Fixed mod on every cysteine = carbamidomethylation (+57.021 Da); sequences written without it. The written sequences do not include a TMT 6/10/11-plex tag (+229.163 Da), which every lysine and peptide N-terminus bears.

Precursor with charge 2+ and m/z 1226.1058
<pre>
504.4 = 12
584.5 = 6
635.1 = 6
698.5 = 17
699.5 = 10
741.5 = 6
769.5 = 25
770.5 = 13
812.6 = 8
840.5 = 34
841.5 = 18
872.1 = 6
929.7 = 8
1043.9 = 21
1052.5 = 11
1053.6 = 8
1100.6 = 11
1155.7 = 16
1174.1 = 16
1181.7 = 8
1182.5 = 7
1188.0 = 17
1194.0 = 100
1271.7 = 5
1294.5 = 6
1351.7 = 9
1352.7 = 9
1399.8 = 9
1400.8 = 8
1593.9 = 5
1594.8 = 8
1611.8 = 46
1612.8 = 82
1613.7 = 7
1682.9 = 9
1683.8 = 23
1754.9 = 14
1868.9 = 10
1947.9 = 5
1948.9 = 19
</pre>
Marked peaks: 504.4: y_4+ | 1052.5: y_9+ | 1181.7: y_10+ | 1294.5: y_11+ | 1351.7: y_12+ | 1611.8: y_14+ | 1682.9: y_15+ | 584.5: b_4+ | 698.5: b_5+ | 769.5: b_6+ | 840.5: b_7+ | 1100.6: b_9+ | 1399.8: b_12+ | 1947.9: b_17+ | 1593.9: y_14-H2O+ | 1594.8: y_14-NH3+ | 741.5: a_6+ | 812.6: a_7+ | 699.5: b_5+ iso1 | 770.5: b_6+ iso1 | 841.5: b_7+ iso1 | 1053.6: y_9+ iso1 | 1182.5: y_10+ iso1 | 1352.7: y_12+ iso1 | 1400.8: b_12+ iso1
Top hit: GSPLNAAPYGIESMSQDTEVR (very likely, 90%)
Modifications: only the fixed ones
Formula: C101[13C]4H168N27[15N]O37S
Monoisotopic mass: 2450.1950 Da
Precursor mass error: +0.8 ppm
Share of listed intensity explained: 47%
Backbone bonds with an ion: 9 of 20
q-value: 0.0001
From protein: Tyrosine-protein phosphatase non-receptor type 1 (PTPN1, P18031)
Protein positions: 351-371
Residues whose order the peaks leave open: G1-L4, P8-Y9, S13-D17, T18-R21

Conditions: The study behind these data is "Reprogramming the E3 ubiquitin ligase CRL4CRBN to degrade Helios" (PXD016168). Sample from Homo sapiens. Recorded for this sample: run type: fraction series; strain: Jurkat; material: cells; health: T-cell acute lymphoblastic leukemia cell line; time: 4 hours; tmt channels: vehicle (DMSO) x3, ALV1 1 µM, ALV2 1 µM; fraction: 11. Enzymatic digestion was performed using trypsin. MS instrument: Orbitrap Fusion Lumos | fragmentation: CID. Fragments were measured at unit resolution, so match them within 0.5 m/z.